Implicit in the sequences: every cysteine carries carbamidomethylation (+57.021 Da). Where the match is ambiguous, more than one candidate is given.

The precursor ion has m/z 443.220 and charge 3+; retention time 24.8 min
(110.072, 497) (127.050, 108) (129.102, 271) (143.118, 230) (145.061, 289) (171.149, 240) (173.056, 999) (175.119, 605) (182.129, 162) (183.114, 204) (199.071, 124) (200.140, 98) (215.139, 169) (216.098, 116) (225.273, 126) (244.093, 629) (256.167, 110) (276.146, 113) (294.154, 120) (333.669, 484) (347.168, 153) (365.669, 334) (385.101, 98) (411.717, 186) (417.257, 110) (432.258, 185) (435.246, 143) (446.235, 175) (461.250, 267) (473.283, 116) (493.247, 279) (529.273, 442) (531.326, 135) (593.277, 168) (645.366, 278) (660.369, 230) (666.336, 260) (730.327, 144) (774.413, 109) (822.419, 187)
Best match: DGAVVGVHM(+15.99)VGDR
Certainty: very high, 99%
Other candidates: none in contention
Molecular formula: C54H90N18O19S
Backbone bonds with an ion: 8 of 12
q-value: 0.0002
Precursor neutral mass: 1326.638 Da
Order not shown by the fragments: D1-G2, V5-V7, G11-D12
Peaks accounted for:
110.072 → imm(H)
145.061 → a2
173.056 → b2
175.119 → y1
216.098 → a3
244.093 → b3
256.167 → internal VVG
294.154 → internal GVH
333.669 → y6-CH4SO^2+
347.168 → y3
365.669 → y6^2+
446.235 → y4
461.250 → y9-CH4SO^2+
493.247 → y9^2+
529.273 → y5-CH4SO
593.277 → y5
666.336 → y6-CH4SO
730.327 → y6
822.419 → y8-CH4SO

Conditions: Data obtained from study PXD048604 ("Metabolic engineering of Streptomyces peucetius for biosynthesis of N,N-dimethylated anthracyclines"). Sample species: Streptomyces peucetius subsp. caesius. The digestion used trypsin. Instrument used: Q Exactive HF. Fragmentation used: HCD.